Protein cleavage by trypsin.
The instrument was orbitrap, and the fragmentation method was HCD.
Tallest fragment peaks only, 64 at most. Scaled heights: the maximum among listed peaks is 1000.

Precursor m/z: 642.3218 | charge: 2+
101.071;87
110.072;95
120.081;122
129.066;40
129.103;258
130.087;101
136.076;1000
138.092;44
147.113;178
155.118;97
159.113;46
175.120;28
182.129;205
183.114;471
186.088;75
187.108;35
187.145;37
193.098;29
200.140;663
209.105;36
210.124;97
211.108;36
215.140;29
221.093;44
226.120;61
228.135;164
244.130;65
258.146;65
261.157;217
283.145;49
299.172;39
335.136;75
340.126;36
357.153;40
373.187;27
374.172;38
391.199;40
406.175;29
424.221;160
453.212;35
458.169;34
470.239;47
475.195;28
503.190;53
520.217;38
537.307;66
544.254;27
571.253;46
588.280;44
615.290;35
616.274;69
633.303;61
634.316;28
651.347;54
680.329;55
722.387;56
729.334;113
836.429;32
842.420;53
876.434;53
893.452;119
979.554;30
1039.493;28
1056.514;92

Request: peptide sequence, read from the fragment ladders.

In neutral form, the 2+ precursor at m/z 642.3218 has a mass of 1282.629 Da.

Here is the y series, read from the C-terminus and starting from water plus a proton (19.018):
y1 147.113: +128.095 = K
y2 261.157: +114.044 = N
y3 424.221: +163.064 = Y
y4 537.307: +113.086 = L/I
y5 651.347: +114.040 = N
y6 722.387: +71.040 = A
y7 836.429: +114.042 = N
y8 893.452: +57.023 = G
y9 1056.514: +163.062 = Y
Whole peptide (MH+) minus the last y ion: 227.12 = a gap that could be A + R, or L/I + N, or Q + V

b fragments, read from the N-terminus, starting with one proton (1.007):
b2 228.135: +227.128 = a gap that could be A + R, or L/I + N, or Q + V
b3 391.199: +163.064 = Y
b ion 633.303: +242.104 = a gap that could be N + Q

Partial sequence: {227.128}YGNANLYNK. I and L are not distinguished.

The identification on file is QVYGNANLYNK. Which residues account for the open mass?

227.128 Da is QV, whose residues add up to 227.127.
Whole peptide: calculated 1282.631 Da, measured 1282.629.

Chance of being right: 99%
Annotated peaks: 101.07 (a1), 129.10 (y1-H2O), 130.09 (y1-NH3), 136.08 (immonium Y), 147.11 (y1), 186.09 (internal-NA), 193.10 (internal-YG-CO), 200.14 (a2), 210.12 (b2-H2O), 211.11 (b2-NH3), 221.09 (internal-YG), 228.14 (b2), 244.13 (y2-NH3), 261.16 (y2), 299.17 (internal-ANL), 335.14 (internal-YGN), 357.15 (internal-GNAN), 373.19 (b3-H2O), 374.17 (b3-NH3), 391.20 (b3), 406.18 (internal-YGNA), 424.22 (y3), 537.31 (y4), 544.25 (b5-H2O), 615.29 (b6-H2O), 616.27 (b6-NH3), 633.30 (b6), 634.32 (y5-NH3), 651.35 (y5), 722.39 (y6), 729.33 (b7-H2O), 836.43 (y7), 842.42 (b8-H2O), 893.45 (y8), 1039.49 (y9-NH3), 1056.51 (y9)